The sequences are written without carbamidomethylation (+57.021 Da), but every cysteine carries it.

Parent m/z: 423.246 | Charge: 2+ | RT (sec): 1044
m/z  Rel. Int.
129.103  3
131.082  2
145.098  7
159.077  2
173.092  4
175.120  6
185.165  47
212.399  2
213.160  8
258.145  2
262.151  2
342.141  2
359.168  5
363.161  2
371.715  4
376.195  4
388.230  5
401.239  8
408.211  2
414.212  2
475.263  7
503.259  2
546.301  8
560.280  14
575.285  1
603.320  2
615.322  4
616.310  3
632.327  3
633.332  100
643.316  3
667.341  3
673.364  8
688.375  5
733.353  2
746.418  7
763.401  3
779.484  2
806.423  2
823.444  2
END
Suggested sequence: VISAVNSR (prob. 0.99)
Formula: C35H64N12O12
Bond coverage: 7 of 7
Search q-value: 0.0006
Protein's organism: Brucella abortus
Fragment matches: int(SA-CO) 131.082 | int(SA) 159.077 | y1 175.120 | a2 185.165 | b2 213.160 | int(SAV) 258.145 | y2 262.151 | y3-NH3 359.168 | y3 376.195 | y4 475.263 | y5 546.301 | y6-H2O 615.322 | y6-NH3 616.310 | y6 633.332 | y7 746.418

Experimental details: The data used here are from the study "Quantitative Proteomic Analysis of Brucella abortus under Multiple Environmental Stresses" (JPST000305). Organism(s): Brucella abortus. Recorded for this sample: strain: 104-M; material: cells. Enzyme: trypsin. Acquisition was done on Q Exactive.